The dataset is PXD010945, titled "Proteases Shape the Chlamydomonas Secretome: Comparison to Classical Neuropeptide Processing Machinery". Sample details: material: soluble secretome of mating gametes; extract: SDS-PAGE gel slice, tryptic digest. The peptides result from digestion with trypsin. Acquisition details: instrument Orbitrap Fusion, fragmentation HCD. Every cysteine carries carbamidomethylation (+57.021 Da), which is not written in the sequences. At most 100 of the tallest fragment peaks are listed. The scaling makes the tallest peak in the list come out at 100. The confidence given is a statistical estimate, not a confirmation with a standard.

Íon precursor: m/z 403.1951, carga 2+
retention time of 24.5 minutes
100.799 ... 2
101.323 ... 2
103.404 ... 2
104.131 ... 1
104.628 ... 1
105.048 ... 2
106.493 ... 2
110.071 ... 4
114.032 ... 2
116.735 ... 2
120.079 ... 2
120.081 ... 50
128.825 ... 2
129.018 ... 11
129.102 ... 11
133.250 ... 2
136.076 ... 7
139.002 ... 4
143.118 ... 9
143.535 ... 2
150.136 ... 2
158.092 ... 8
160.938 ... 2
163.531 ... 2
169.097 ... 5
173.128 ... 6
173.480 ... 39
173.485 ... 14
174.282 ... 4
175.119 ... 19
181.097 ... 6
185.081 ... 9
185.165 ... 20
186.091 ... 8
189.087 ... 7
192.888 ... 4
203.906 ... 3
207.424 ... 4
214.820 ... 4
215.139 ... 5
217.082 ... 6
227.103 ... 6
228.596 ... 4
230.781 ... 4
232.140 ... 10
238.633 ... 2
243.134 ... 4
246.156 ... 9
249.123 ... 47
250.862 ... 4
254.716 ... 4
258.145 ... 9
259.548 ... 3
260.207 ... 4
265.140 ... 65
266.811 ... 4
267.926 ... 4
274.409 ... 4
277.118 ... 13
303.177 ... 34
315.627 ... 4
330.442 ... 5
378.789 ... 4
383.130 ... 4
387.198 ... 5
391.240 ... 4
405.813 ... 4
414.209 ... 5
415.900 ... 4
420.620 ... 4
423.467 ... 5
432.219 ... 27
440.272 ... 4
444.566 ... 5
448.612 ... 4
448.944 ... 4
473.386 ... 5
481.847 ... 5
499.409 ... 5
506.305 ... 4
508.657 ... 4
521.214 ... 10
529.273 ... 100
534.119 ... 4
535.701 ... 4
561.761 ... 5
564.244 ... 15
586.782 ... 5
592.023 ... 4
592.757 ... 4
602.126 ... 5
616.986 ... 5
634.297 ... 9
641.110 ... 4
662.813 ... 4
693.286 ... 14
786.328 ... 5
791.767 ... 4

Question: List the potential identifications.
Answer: FEPEAGR
How sure: 0.99
Lower-ranked matches: -

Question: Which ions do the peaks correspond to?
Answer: y1 +R (175.12); y2 +G (232.14); y3 +A (303.18); y4 +E (432.22); y5 +P (529.27); y5 2+ (265.14); b2 +FE (277.12); y1-NH3 (158.09); y4-H2O (414.21); a2 (249.12); internal EP (227.10); imm(F) (120.08)

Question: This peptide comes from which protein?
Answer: Uncharacterized protein (CHLRE_12g538100v5, A8IVD4), residues 38 to 44.

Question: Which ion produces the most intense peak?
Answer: Ion: y5. m/z: 529.273. Corresponds to the last 5 residues (PEAGR), charge 1+.

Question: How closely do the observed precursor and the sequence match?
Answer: A theoretical m/z of 403.1956 puts the error at -1.2 ppm.